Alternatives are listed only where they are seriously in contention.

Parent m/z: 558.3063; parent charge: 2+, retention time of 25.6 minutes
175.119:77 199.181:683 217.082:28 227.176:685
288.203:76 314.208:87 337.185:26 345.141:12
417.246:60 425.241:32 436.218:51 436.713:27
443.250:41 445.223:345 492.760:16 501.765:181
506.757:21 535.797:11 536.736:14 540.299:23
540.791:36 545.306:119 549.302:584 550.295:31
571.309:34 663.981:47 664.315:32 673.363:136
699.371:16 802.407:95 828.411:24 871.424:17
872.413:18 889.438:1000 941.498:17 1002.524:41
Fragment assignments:
175.12 → y1 +R
288.20 → y2 +L
417.25 → y3 +E
545.31 → y4 +Q
673.36 → y5 +Q
337.19 → y5^2+
802.41 → y6 +E
889.44 → y7 +S
445.22 → y7^2+
1002.52 → y8 +L
501.77 → y8^2+
227.18 → b2 +LL
314.21 → b3 +S
443.25 → b4 +E
571.31 → b5 +Q
699.37 → b6 +Q
828.41 → b7 +E
941.50 → b8 +L
871.42 → y7-H2O
872.41 → y7-NH3
436.22 → y7-H2O^2+
436.71 → y7-NH3^2+
492.76 → y8-H2O^2+
425.24 → b4-H2O
199.18 → a2
549.30 → precursor-H2O^2+
217.08 → SE internal
345.14 → SEQ internal
Matches:
1) LLSEQQELR (confidence 0.99)
PTMs: none; Chemical formula: C47H82N14O17; Theoretical neutral mass: 1114.5982 Da; Mass error: -0.2 ppm; Bond coverage: 8 of 8; Order taken from the database: none

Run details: Sample conditions: run type: standard. The method of fragmentation was HCD. No biological sample was used; the peptides were synthesised.